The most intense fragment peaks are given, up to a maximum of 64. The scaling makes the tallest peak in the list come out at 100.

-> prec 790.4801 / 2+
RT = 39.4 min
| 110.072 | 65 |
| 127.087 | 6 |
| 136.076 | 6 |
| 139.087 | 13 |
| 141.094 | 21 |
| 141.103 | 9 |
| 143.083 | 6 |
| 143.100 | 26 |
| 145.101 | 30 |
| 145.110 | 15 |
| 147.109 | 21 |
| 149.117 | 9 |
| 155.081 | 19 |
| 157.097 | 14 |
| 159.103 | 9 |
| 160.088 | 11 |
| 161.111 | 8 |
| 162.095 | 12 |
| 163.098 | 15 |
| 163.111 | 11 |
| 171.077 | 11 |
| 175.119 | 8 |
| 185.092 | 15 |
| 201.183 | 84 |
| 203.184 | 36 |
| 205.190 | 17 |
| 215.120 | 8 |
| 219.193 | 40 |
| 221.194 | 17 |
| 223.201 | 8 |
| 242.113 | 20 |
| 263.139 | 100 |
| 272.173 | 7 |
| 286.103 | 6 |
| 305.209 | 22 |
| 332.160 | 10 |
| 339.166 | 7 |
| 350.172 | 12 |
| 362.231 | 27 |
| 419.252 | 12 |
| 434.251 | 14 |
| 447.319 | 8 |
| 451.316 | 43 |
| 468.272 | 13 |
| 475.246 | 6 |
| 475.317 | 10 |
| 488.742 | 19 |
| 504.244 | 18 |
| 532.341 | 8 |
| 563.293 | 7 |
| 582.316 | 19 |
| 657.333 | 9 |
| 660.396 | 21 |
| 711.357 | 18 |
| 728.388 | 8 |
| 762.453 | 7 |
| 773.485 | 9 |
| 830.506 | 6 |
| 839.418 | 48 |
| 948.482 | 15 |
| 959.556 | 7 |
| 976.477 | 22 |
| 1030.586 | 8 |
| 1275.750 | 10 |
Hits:
  [iTRAQ8plex]-GLGQLGEAVK[iTRAQ8plex]: good
Mods: an iTRAQ 8-plex tag on the N-terminus and an iTRAQ 8-plex tag on K10; Chemical formula: C56[13C]14H122N18[15N]2O20; Calculated mass: 1578.9555 Da; Bond coverage: 9 of 9; Protein: Soluble scavenger receptor cysteine-rich domain-containing protein SSC5D (SSC5D, A1L4H1); Species: Homo sapiens
Peak identities:
b1: 362.231
a2: 447.319
y1: 451.316
b2: 475.317
b3: 532.341
b4: 660.396
b5: 773.485
b6: 830.506
b7: 959.556
b8: 1030.586

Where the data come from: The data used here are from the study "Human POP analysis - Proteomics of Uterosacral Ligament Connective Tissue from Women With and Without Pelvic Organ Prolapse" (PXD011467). The sample was taken from Homo sapiens. The sample: material: uterosacral ligament connective tissue. Proteins were digested with trypsin. Tandem mass spectra were obtained on Q Exactive.